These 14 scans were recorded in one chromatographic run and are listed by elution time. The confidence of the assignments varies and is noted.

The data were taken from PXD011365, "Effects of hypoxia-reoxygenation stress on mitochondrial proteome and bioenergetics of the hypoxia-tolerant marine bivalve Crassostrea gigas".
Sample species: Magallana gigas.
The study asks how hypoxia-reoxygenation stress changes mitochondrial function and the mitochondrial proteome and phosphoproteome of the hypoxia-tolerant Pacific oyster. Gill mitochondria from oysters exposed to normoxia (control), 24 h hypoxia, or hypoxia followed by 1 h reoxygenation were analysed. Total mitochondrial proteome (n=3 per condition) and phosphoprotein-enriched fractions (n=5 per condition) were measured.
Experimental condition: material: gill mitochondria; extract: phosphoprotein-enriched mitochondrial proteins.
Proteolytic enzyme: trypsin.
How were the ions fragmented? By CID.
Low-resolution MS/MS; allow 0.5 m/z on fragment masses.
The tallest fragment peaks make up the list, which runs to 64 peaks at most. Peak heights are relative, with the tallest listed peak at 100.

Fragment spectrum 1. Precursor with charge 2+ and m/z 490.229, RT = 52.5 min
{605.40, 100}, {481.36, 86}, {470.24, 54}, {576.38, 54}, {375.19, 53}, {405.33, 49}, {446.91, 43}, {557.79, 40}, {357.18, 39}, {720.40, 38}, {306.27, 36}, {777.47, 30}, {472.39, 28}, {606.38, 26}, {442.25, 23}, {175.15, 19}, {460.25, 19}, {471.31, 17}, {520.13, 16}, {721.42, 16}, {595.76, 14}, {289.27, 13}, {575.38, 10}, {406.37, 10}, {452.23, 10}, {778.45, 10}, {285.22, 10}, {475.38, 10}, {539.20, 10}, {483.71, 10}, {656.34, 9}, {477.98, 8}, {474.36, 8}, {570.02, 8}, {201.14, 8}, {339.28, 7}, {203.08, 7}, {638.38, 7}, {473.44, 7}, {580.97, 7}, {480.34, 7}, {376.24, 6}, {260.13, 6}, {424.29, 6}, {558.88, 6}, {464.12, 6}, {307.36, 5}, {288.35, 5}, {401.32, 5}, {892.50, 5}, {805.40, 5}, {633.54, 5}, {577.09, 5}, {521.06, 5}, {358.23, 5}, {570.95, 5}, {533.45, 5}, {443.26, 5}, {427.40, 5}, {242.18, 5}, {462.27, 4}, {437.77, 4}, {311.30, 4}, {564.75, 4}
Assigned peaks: 306.27 y2 +MR | 405.33 y3 +V | 605.40 y5 +LS | 720.40 y6 +D | 777.47 y7 +G | 892.50 y8 +N(deam) | 446.91 y8++ | 203.08 b2 +SN(deam) | 260.13 b3 +G | 375.19 b4 +D | 575.38 b6 +LS | 805.40 b8 +VM | 289.27 y2-NH3 | 474.36 y4-H2O | 475.38 y4-NH3 | 242.18 b3-H2O | 357.18 b4-H2O | 470.24 b5-H2O | 656.34 b7-H2O | 460.25 a5 | 175.15 y1 or a2 | 481.36 precursor-H2O++ | 376.24 b4 M+1 | 406.37 y3 M+1 | 471.31 b5-H2O M+1 | 606.38 y5 M+1 | 721.42 y6 M+1 | 778.45 y7 M+1
Best match: SN(deam)GDLSVMR [0.99]
PTMs: deamidation on N2 | Backbone bonds with an ion: 7 of 8

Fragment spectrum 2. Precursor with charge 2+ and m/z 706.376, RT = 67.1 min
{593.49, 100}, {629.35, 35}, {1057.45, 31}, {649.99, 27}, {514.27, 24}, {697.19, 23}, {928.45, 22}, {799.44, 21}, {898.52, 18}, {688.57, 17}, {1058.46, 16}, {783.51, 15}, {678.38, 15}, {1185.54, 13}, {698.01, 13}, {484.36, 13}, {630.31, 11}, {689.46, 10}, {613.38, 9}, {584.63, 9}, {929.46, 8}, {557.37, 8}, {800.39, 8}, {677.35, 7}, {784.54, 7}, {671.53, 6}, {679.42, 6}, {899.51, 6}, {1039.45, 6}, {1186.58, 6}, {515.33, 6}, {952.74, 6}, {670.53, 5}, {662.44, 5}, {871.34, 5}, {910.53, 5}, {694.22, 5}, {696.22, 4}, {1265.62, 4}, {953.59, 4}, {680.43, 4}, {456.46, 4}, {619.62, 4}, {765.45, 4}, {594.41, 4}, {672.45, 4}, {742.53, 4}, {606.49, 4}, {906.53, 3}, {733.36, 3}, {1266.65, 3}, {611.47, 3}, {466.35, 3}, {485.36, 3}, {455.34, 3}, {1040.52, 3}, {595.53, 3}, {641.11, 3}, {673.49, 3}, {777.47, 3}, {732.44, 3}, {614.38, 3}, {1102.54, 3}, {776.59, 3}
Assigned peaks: 514.27 y4 | 629.35 y5 +N(deam) | 742.53 y6 +I | 799.44 y7 +G | 928.45 y8 +E | 1057.45 y9 +E | 1185.54 y10 +K | 593.49 y10++ | 649.99 y11++ +L | 484.36 b4 | 613.38 b5 +E | 670.53 b6 +G | 783.51 b7 +I | 898.52 b8 +N(deam) | 1102.54 b10 +GF | 1265.62 b11 +Y | 910.53 y8-H2O | 1039.45 y9-H2O | 466.35 b4-H2O | 765.45 b7-H2O | 697.19 precursor-H2O++ | 485.36 b4 M+1 | 515.33 y4 M+1 | 614.38 b5 M+1 | 630.31 y5 M+1 | 784.54 b7 M+1 | 800.39 y7 M+1 | 899.51 b8 M+1 | 929.46 y8 M+1 | 1058.46 y9 M+1 | 1186.58 y10 M+1 | 1266.65 b11 M+1
Best match: ILKEEGIN(deam)GFYK [0.98]
PTMs: deamidation on N8 | Backbone bonds with an ion: 10 of 11

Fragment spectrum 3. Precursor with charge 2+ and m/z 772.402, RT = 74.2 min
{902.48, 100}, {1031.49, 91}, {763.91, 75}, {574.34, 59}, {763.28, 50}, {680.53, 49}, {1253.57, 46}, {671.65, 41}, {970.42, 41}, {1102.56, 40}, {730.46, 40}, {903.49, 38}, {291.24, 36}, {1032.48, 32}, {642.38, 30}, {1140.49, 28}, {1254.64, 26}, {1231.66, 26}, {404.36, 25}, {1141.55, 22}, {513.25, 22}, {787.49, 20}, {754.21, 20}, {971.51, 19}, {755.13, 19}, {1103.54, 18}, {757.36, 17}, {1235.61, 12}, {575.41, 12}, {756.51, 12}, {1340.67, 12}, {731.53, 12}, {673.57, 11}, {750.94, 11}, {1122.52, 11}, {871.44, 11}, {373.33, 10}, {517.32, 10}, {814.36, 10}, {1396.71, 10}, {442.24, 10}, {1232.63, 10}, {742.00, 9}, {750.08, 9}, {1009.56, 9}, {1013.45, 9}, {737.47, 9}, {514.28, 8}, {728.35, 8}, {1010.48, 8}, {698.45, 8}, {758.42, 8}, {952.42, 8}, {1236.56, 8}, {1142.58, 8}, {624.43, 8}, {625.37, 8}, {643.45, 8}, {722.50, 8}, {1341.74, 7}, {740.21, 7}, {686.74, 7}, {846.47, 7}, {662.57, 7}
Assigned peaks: 291.24 y3 +SGK | 404.36 y4 +I | 517.32 y5 +L | 574.34 y6 +G | 730.46 y8 +GV | 787.49 y9 +G | 902.48 y10 +N(deam) | 1031.49 y11 +E | 1102.56 y12 +A | 1231.66 y13 +E | 680.53 y14++ +Q | 442.24 b4 | 513.25 b5 +A | 642.38 b6 +E | 757.36 b7 +N(deam) | 814.36 b8 +G | 871.44 b9 +G | 970.42 b10 +V | 1140.49 b12 +GL | 1253.57 b13 +I | 1340.67 b14 +S | 624.43 b6-H2O | 740.21 b7-NH3 | 952.42 b10-H2O | 1122.52 b12-H2O | 1235.61 b13-H2O | 763.28 precursor-H2O++ | 514.28 b5 M+1 | 575.41 y6 M+1 | 643.45 b6 M+1 | 731.53 y8 M+1 | 758.42 b7 M+1 | 903.49 y10 M+1 | 971.51 b10 M+1 | 1032.48 y11 M+1 | 1103.54 y12 M+1 | 1141.55 b12 M+1 | 1232.63 y13 M+1 | 1254.64 b13 M+1
Best match: ALQEAEN(deam)GGVGLISGK [0.99]
PTMs: deamidation on N7 | Backbone bonds with an ion: 13 of 15

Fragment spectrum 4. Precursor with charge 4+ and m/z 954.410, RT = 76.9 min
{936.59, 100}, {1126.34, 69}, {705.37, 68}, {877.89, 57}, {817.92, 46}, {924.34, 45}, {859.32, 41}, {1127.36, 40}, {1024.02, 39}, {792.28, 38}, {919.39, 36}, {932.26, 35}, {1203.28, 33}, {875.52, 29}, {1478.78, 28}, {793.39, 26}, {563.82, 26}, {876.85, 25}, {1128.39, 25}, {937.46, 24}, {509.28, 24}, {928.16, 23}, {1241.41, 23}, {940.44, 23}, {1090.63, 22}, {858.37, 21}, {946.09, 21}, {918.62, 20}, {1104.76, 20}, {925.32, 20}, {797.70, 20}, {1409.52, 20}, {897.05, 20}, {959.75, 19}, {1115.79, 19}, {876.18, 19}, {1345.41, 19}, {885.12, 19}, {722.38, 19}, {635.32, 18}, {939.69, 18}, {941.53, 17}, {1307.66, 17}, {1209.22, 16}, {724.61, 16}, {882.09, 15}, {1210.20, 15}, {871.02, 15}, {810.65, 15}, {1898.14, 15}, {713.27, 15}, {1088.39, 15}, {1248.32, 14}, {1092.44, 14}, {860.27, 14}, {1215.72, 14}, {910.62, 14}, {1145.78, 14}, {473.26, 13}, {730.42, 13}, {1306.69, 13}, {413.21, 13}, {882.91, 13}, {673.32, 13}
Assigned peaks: 473.26 y4 | 730.42 y6 +EQ | 859.32 y7 +E | 1126.34 y10 +PAV | 563.82 y10++ | 1241.41 y11 +D | 1409.52 y13 +PA | 817.92 y15++ +PQ | 875.52 y16++ +D | 959.75 y18++ +PA | 1024.02 y19++ +Q(deam) | 1088.39 y20++ +Q | 722.38 b8 | 924.34 b10 +AM | 792.28 b16++ | 885.12 b18++ +GQ | 1203.28 b24++ | 1345.41 b27++ +PAD | 1478.78 b30++ +PAV | 713.27 y6-NH3 | 705.37 y13++ or b8-NH3 | 940.44 b19-H2O++ or y8-H2O | 860.27 y7 M+1 | 925.32 b10 M+1 | 1127.36 y10 M+1
Best match: AAPPADQAAMDTQEGEGQQ(deam)PADPQPADPAVEEQGMEH [0.35]; alternatively AAPPADQAAMDTQEGEGQQPADPQPADPAVEEQGMEH with an M+1 precursor [0.30]; alternatively AAPPADQAAMDTQ(deam)EGEGQQPADPQPADPAVEEQGMEH [0.05]; alternatively AAPPADQAAMDTQEGEGQQPADPQ(deam)PADPAVEEQGMEH [0.05]; alternatively something unlisted [0.25]

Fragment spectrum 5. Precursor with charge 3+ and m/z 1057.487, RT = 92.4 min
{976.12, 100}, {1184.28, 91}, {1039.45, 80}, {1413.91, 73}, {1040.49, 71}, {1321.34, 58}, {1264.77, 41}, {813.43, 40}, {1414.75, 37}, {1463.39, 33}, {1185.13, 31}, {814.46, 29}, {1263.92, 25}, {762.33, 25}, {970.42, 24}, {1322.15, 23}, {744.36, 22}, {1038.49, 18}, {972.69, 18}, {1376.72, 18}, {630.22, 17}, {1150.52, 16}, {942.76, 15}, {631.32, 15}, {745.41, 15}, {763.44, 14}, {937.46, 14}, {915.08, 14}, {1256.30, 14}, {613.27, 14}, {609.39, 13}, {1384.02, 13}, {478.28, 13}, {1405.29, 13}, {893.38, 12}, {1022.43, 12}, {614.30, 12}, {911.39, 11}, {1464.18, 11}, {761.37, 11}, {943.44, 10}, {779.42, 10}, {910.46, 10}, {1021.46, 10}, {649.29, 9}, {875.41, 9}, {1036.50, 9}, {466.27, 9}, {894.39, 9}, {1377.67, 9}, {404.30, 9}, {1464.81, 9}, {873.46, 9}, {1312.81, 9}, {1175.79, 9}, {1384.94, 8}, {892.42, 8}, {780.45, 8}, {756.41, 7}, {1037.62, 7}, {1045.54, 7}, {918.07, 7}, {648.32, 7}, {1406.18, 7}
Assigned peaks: 404.30 y3 +PC(cam)K | 873.46 y7 | 1036.50 y8 +Y | 1150.52 y9 +N | 1464.81 y12 +NSI | 915.08 y15++ +VQH | 972.69 y16++ +D | 1184.28 y19++ +PYY | 1321.34 y21++ +NC(cam) | 1413.91 y23++ +GQ | 1463.39 y24++ +V | 976.12 y24+++ | 910.46 b15++ | 1384.02 b23++ | 1037.62 y8 M+1
Best match: MIVGQNC(cam)PYYDVQHNSINYNLNQPC(cam)K with an M+1 precursor [0.95]
PTMs: carbamidomethylation on C7 and carbamidomethylation on C25 | Backbone bonds with an ion: 12 of 25

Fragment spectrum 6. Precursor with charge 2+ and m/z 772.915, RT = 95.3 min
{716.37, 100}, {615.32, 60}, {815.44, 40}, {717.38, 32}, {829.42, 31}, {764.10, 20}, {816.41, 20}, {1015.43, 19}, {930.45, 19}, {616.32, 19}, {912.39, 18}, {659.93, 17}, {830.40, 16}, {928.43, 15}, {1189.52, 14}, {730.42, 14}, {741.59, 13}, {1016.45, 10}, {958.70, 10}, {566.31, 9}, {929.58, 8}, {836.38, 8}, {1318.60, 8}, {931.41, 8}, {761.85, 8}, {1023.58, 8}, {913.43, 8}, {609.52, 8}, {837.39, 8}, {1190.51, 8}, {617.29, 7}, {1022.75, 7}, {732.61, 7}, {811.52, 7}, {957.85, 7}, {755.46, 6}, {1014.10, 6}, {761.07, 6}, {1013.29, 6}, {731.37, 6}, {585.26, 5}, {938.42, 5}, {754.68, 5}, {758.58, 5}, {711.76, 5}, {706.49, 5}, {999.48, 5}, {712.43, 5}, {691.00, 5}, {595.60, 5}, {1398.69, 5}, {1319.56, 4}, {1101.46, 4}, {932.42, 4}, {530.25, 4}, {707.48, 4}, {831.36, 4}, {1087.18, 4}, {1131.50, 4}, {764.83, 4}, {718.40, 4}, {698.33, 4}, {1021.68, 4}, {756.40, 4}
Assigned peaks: 615.32 y5 | 716.37 y6 +T | 815.44 y7 +V | 928.43 y8 +L | 1015.43 y9 +S | 1189.52 y10 +C(pam) | 1318.60 y11 +E | 659.93 y11++ | 530.25 b4 | 617.29 b5 +S | 730.42 b6 +L | 829.42 b7 +V | 930.45 b8 +T | 1398.69 b12 | 698.33 y6-H2O | 712.43 b6-H2O | 912.39 b8-H2O | 999.48 a9 | 764.10 precursor-H2O++ | 616.32 y5 M+1 | 717.38 y6 M+1 | 731.37 b6 M+1 | 816.41 y7 M+1 | 830.40 b7 M+1 | 913.43 b8-H2O M+1 | 929.58 y8 M+1 | 931.41 b8 M+1 | 1016.45 y9 M+1 | 1190.51 y10 M+1 | 1319.56 y11 M+1
Best match: ILEC(pam)SLVTPEELK [0.90]
PTMs: propionamide on C4 | Backbone bonds with an ion: 8 of 12

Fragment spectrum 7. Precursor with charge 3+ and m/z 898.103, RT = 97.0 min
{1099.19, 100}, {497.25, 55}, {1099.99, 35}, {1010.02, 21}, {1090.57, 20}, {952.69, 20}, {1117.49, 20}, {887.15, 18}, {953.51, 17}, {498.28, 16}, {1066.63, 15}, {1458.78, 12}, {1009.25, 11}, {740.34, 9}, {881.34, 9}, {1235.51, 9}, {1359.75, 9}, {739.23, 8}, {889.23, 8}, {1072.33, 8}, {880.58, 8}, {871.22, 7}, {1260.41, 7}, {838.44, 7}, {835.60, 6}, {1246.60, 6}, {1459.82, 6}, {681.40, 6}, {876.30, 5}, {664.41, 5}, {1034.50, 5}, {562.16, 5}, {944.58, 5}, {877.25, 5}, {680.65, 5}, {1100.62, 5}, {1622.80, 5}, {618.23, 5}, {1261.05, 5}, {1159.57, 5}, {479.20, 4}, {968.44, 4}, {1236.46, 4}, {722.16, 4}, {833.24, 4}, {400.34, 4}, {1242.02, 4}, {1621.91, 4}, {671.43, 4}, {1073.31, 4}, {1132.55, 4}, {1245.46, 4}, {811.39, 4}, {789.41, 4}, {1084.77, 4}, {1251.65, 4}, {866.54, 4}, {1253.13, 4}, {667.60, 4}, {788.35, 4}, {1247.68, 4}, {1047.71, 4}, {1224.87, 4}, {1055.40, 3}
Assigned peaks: -
Best match: no reliable match

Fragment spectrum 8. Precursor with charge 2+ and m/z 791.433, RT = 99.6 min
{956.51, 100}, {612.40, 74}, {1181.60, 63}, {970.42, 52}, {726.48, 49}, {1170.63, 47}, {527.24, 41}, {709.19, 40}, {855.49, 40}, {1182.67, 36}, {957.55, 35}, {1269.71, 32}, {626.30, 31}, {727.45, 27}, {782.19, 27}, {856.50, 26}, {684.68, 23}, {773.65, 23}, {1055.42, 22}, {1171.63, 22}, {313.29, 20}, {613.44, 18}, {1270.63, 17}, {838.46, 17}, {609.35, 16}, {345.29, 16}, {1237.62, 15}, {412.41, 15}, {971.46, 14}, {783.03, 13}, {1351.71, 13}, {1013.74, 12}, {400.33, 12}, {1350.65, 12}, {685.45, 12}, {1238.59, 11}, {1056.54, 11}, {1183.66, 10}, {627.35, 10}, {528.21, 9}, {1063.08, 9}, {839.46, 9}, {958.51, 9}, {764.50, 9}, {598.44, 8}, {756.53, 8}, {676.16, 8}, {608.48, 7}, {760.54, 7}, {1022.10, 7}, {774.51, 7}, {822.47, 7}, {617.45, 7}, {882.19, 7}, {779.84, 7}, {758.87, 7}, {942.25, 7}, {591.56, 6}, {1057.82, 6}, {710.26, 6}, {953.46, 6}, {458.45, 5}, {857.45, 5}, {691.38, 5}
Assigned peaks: 345.29 y3 +LGR | 458.45 y4 +L | 612.40 y6 +PG | 726.48 y7 +N | 855.49 y8 +E | 956.51 y9 +T | 1170.63 y11 +DV | 1269.71 y12 +V | 313.29 b3 +(cam)-VGV | 412.41 b4 +V | 527.24 b5 +D | 626.30 b6 +V | 727.45 b7 +T | 856.50 b8 +E | 970.42 b9 +N | 1237.62 b12 +PGL | 1350.65 b13 +L | 1351.71 y13-NH3 | 608.48 b6-H2O | 609.35 b6-NH3 | 953.46 b9-NH3 | 598.44 a6 | 838.46 b8-H2O or y8-NH3 | 528.21 b5 M+1 | 613.44 y6 M+1 | 627.35 b6 M+1 | 857.45 b8 M+1 | 957.55 y9 M+1 | 971.46 b9 M+1 | 1171.63 y11 M+1 | 1238.59 b12 M+1 | 1270.63 y12 M+1
Best match: (cam)-VGVVDVTENPGLLGR [0.65]; alternatively something unlisted [0.35]

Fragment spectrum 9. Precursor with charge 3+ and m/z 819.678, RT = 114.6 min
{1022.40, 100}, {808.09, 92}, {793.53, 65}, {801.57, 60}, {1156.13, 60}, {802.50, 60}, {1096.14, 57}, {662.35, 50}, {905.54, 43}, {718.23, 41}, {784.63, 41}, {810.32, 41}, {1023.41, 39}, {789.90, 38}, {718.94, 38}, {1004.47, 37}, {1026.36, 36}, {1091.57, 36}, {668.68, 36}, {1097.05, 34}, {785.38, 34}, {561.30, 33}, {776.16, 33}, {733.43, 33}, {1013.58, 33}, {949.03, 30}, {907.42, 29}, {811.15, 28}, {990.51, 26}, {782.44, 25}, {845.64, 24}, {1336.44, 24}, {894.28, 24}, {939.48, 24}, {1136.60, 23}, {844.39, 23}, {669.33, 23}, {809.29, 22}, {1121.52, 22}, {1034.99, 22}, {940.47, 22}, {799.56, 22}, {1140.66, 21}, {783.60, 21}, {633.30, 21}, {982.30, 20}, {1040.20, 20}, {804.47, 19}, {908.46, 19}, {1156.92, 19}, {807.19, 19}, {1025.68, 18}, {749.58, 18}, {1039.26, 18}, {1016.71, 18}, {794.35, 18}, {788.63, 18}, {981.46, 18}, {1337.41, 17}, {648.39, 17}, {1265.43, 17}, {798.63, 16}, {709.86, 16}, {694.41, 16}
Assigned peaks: 561.30 y5 | 662.35 y6 +T | 733.43 y7 +A | 907.42 y8 +C(pam) | 1121.52 y10 +VD | 782.44 y14++ | 905.54 y16++ +DM | 1013.58 y18++ +SE | 1136.60 y20++ +DM | 894.28 b8 | 1265.43 b11 +QQD | 633.30 b11++ | 1336.44 b12 +A | 668.68 b12++ | 776.16 b14++ +VD | 949.03 b17++ +C(pam)AT | 1034.99 b19++ +TA | 1091.57 b20++ +L | 1156.13 b21++ +E | 990.51 b18-H2O++ | 718.23 b13++ or y13++ | 1022.40 y9 or b9 | 908.46 y8 M+1 | 1337.41 b12 M+1
Best match: NADMSEDMQQDAVDC(pam)ATTALEK [0.70]; alternatively something unlisted [0.30]

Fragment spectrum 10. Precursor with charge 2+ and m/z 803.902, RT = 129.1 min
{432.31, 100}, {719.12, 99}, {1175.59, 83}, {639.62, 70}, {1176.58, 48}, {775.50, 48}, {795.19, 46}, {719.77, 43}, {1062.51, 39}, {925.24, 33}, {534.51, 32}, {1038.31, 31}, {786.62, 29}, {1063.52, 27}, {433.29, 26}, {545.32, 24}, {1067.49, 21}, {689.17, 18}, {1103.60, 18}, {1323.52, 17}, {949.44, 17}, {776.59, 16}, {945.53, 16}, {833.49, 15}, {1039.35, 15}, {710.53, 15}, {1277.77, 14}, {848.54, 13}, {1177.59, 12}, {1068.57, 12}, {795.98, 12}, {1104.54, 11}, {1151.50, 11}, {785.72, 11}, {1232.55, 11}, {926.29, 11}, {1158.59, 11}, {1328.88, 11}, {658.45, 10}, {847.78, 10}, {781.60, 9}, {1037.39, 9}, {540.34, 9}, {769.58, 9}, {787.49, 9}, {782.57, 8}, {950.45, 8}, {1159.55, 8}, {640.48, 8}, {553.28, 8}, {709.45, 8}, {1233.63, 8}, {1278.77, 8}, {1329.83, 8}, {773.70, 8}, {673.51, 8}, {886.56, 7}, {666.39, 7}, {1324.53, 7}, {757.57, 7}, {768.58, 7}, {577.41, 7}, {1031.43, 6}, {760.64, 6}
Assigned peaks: 432.31 y4 | 545.32 y5 +I | 658.45 y6 +L | 757.57 y7 +V | 886.56 y8 +E | 1103.60 y10 +GC(cam) | 1232.55 y11 +E | 673.51 y12++ +L | 949.44 b8 | 1062.51 b9 +L | 1175.59 b10 +I | 795.19 precursor-H2O++ | 433.29 y4 M+1 | 950.45 b8 M+1 | 1063.52 b9 M+1 | 1104.54 y10 M+1 | 1176.58 b10 M+1 | 1233.63 y11 M+1
Best match: (cam)-FGLEGC(cam)EVLIPGMK [0.75]; alternatively something unlisted [0.25]

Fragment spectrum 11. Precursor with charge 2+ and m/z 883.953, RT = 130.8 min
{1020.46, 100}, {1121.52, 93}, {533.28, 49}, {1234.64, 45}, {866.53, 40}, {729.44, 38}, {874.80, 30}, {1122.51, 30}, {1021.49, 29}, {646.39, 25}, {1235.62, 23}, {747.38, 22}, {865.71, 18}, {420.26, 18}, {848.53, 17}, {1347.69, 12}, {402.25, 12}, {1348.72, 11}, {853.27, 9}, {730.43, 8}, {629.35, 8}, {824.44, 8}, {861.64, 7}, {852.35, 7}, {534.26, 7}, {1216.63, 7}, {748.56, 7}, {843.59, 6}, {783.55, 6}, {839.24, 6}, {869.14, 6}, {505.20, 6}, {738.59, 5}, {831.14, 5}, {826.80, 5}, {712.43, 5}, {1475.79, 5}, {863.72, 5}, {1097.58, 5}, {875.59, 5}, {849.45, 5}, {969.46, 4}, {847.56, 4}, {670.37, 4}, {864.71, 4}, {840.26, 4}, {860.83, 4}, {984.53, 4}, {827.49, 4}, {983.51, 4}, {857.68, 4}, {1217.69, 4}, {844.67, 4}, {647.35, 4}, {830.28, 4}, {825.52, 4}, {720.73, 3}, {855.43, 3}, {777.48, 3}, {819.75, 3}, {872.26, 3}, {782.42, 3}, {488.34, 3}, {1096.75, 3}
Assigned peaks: 824.44 y7 | 1020.46 y9 +PV | 1121.52 y10 +T | 1234.64 y11 +L | 1347.69 y12 +I | 1475.79 y13 +Q | 738.59 y13++ | 420.26 b3 +(cam)-FSQ | 533.28 b4 +I | 646.39 b5 +L | 747.38 b6 +T | 1348.72 b11 | 1216.63 y11-H2O | 629.35 b5-NH3 | 729.44 b6-H2O | 827.49 b7-NH3 | 505.20 a4 | 402.25 y4-NH3 or b3-H2O | 874.80 precursor-H2O++ | 534.26 b4 M+1 | 647.35 b5 M+1 | 748.56 b6 M+1 | 825.52 y7 M+1 | 1021.49 y9 M+1 | 1122.51 y10 M+1 | 1235.62 y11 M+1
Best match: (cam)-FSQILTPVFEEASNK [0.75]; alternatively something unlisted [0.25]

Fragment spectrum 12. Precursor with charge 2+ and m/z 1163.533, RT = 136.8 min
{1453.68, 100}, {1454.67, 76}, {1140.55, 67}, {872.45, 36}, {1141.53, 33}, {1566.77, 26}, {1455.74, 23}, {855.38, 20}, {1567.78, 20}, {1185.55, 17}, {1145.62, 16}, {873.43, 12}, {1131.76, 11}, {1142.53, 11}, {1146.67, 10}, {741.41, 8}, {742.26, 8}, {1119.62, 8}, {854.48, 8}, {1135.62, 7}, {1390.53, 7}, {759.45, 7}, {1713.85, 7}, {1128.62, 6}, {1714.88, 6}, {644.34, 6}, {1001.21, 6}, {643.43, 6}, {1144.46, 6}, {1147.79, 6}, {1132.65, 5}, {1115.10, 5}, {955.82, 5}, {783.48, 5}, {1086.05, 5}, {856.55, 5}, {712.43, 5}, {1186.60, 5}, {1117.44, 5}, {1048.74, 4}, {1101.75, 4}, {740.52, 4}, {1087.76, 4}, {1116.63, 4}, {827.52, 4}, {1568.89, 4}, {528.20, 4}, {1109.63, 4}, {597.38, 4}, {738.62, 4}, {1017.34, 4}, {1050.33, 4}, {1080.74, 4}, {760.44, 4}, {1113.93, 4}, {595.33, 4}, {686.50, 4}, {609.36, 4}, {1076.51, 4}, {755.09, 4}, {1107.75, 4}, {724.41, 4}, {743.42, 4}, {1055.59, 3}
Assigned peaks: 783.48 y6 | 1140.55 y9 +PPY | 1453.68 y12 +PTD | 1566.77 y13 +L | 1713.85 y14 +F | 759.45 b7 | 872.45 b8 +L | 1185.55 b11 +PTD | 595.33 b6-NH3 | 741.41 b7-H2O | 854.48 b8-H2O | 855.38 b8-NH3 | 760.44 b7 M+1 | 856.55 b8-NH3 M+1 | 873.43 b8 M+1 | 1141.53 y9 M+1 | 1186.60 b11 M+1 | 1454.67 y12 M+1 | 1567.78 y13 M+1 | 1714.88 y14 M+1
Best match: ADDNPVFLPTDPPYTWM(ox)MAK with an M+1 precursor [0.55]; alternatively ADDNPVFLPTDPPYTWMM(ox)AK with an M+1 precursor [0.30]

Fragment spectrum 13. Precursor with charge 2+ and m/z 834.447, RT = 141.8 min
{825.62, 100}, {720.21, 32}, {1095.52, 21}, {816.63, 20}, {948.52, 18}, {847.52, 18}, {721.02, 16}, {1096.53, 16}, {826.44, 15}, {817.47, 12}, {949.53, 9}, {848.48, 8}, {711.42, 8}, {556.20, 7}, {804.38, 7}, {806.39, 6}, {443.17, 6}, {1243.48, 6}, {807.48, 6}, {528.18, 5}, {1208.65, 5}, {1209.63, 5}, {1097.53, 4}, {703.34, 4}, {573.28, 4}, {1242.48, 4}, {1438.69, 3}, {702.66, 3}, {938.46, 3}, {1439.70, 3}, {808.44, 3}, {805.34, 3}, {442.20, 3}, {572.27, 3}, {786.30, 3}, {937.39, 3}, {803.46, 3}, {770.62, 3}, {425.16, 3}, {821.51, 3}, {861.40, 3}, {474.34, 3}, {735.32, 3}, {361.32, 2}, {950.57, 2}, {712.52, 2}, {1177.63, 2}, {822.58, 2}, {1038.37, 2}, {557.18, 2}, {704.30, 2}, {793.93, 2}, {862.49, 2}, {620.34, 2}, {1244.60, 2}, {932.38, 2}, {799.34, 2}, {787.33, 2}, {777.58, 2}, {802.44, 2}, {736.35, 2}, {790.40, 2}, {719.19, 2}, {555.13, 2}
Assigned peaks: 361.32 y3 +TIK | 474.34 y4 +I | 847.52 y7 +PYL | 948.52 y8 +T | 1095.52 y9 +F | 1208.65 y10 +I | 1438.69 y12 +N(deam)D | 573.28 b5 | 720.21 b6 +F | 821.51 b7 +T | 442.20 b4-H2O | 443.17 b4-NH3 | 556.20 b5-NH3 | 703.34 b6-NH3 | 804.38 b7-NH3 | 1177.63 b10-NH3 | 825.62 precursor-H2O++ | 557.18 b5-NH3 M+1 | 704.30 b6-NH3 M+1 | 721.02 b6 M+1 | 805.34 b7-NH3 M+1 | 848.48 y7 M+1 | 949.53 y8 M+1 | 1096.53 y9 M+1 | 1209.63 y10 M+1 | 1439.70 y12 M+1
Best match: QTN(deam)DIFTPYLITIK [0.95]
PTMs: deamidation on N3 | Backbone bonds with an ion: 7 of 13

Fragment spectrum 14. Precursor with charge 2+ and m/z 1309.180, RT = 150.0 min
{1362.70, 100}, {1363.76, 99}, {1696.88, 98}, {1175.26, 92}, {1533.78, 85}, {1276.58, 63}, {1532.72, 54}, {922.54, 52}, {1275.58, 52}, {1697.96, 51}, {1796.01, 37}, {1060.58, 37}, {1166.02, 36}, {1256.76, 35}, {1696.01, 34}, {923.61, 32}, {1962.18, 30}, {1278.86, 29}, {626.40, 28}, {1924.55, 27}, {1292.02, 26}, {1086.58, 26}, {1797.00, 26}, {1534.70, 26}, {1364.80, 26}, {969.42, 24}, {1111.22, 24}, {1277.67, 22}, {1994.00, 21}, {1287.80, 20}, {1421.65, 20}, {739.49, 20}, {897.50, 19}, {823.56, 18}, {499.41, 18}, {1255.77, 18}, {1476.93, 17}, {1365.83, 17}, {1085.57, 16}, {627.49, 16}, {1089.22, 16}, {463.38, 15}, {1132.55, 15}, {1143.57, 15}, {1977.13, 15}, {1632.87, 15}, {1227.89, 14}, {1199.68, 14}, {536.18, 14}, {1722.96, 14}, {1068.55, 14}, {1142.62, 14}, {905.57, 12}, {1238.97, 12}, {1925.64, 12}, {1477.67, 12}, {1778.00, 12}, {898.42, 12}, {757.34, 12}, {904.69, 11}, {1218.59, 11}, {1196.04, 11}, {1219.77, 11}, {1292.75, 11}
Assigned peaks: 463.38 y5 | 626.40 y6 +Y | 739.49 y7 +L | 897.50 y9 +SA | 1218.59 y12 +SYA | 1275.58 y13 +G | 1362.70 y14 +S | 1532.72 y16 +GL | 1696.01 y17 +Y | 499.41 b4 | 823.56 b7 +PVQ | 922.54 b8 +V | 1085.57 b9 +Y | 1142.62 b10 +G | 1255.77 b11 +L | 904.69 b8-H2O | 905.57 b8-NH3 | 1068.55 b9-NH3 | 1632.87 b15-NH3 | 898.42 y9 M+1 | 923.61 b8 M+1 | 1363.76 y14 M+1
Best match: (cam)-LVQTPVQVYGLSGSYASALYSAASK [0.60]; alternatively something unlisted [0.40]